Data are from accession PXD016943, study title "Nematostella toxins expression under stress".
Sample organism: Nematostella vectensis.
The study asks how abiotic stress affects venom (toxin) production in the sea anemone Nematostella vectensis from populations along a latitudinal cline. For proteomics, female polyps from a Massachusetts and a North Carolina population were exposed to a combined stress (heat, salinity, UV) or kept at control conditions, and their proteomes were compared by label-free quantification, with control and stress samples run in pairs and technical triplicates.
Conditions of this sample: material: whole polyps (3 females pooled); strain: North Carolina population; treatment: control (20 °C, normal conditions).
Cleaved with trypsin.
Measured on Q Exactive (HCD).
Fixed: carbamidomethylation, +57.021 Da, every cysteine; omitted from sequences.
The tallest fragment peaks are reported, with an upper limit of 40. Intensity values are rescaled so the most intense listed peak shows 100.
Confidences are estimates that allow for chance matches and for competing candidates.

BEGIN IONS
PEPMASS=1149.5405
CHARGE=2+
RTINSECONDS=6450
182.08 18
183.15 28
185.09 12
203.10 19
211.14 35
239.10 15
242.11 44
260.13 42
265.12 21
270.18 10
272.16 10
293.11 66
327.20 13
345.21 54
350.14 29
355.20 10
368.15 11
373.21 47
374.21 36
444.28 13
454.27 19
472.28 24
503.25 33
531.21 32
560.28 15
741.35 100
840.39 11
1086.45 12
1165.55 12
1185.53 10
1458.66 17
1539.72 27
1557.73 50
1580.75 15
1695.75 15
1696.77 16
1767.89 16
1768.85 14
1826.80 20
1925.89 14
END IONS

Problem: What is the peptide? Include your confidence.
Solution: TTGIVMDSGDGVSHTVPIYEGY
Probability: 0.99
Runners-up: none

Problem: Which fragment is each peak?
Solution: y1 (182.08), PI-28 internal (183.15), b2-18 (185.09), b2 (203.10), PI internal (211.14), y2 (239.10), b3-18 (242.11), b3 (260.13), YE-28 internal (265.12), GIV internal (270.18), TGI internal (272.16), YE internal (293.11), a4 (345.21), y3-18 (350.14), b4-18 (355.20), y3 (368.15), b4 (373.21), PIY internal (374.21), a5 (444.28), b5-18 (454.27), b5 (472.28), PIYE internal (503.25), y4 (531.21), PIYEG internal (560.28), y6 (741.35), y10 (1165.55), b15 (1458.66), b16-18 (1539.72), b16 (1557.73), y15 (1580.75), y16 (1695.75), b18 (1767.89), y17 (1826.80), y18 (1925.89)

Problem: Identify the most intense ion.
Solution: The ion y6 gives the peak at m/z 741.35; it corresponds to the last 6 residues (PIYEGY), charge 1+.

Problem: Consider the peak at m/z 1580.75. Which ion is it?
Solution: The ion at m/z 1580.75 is y15, corresponding to the last 15 residues (SGDGVSHTVPIYEGY), charge 1+.